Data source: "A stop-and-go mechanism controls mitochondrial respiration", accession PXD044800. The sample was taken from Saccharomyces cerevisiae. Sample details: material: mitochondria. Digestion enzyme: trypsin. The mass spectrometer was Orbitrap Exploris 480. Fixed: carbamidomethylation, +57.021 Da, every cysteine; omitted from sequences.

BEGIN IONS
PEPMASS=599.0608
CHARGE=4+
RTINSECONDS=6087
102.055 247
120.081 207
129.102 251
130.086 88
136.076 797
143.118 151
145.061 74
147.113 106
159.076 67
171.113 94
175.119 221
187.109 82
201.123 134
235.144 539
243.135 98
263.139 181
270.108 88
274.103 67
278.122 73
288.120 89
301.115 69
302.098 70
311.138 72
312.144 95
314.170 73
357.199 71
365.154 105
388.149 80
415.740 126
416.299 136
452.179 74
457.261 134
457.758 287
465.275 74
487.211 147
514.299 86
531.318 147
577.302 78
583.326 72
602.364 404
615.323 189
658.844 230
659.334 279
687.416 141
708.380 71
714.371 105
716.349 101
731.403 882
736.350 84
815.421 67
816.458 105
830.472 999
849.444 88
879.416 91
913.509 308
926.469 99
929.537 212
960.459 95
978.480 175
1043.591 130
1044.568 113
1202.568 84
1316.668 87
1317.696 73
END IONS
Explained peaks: 830.472 -> y7 | 731.403 -> y6 | 136.076 -> immonium Y | 235.144 -> a2 | 602.364 -> y5 | 102.055 -> immonium E | 658.844 -> y12++ | 175.119 -> y1 | 929.537 -> y8 | 615.323 -> y11++ | 263.139 -> b2 | 978.480 -> b8 | 531.318 -> y4 | 416.299 -> y3 | 1043.591 -> y9 | 415.740 -> y7++ | 714.371 -> y6-NH3 | 243.135 -> internal LE | 960.459 -> b8-H2O | 849.444 -> b7 | 1316.668 -> y12 | 514.299 -> y4-NH3 | 736.350 -> b6 | 187.109 -> internal VS | 388.149 -> internal SGEN | 145.061 -> internal SG | 465.275 -> y8++ | 708.380 -> y13++ | 357.199 -> y6-H2O++ | 301.115 -> internal GEN | 274.103 -> internal SGE
Top hit: VYTKEN[Deamidated]LEVSGENVVEADLKR, very likely
Molecular formula: C103H169N27O38
Precursor mass error: +0.8 ppm
Matched intensity: 63%
Bonds covered: 14 of 20
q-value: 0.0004
Precursor neutral mass: 2392.214 Da